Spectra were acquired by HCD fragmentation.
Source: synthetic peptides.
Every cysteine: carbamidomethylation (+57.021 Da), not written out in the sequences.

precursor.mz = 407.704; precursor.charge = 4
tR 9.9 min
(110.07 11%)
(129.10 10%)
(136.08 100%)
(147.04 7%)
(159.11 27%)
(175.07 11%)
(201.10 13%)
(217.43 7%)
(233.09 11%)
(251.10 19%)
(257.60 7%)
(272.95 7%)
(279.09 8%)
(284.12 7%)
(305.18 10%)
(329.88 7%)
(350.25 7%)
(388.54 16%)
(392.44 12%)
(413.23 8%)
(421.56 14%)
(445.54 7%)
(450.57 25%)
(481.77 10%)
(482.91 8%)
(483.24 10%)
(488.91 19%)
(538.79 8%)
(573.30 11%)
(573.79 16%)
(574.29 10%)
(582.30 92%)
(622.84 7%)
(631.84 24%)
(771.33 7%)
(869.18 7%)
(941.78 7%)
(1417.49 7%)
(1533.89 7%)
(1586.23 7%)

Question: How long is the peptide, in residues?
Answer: Residues: 14.

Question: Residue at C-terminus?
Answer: Residue: lysine (K).

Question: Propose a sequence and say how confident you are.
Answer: YDSVSNHQRVHTGK (confidence 99%)

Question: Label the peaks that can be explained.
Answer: 110.07 (H immonium) | 129.10 (y1-H2O) | 136.08 (Y immonium) | 251.10 (a2) | 279.09 (b2) | 305.18 (y3) | 388.54 (y10³⁺) | 413.23 (y7²⁺) | 421.56 (y11³⁺) | 450.57 (y12³⁺) | 481.77 (y8²⁺) | 488.91 (y13³⁺) | 538.79 (y9²⁺) | 573.30 (y10-H2O²⁺) | 573.79 (y10-NH3²⁺) | 582.30 (y10²⁺) | 622.84 (y11-H2O²⁺) | 631.84 (y11²⁺)

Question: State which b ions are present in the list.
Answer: b2.

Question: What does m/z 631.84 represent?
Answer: m/z 631.84 represents y11²⁺, namely the last 11 residues (VSNHQRVHTGK), charge 2+.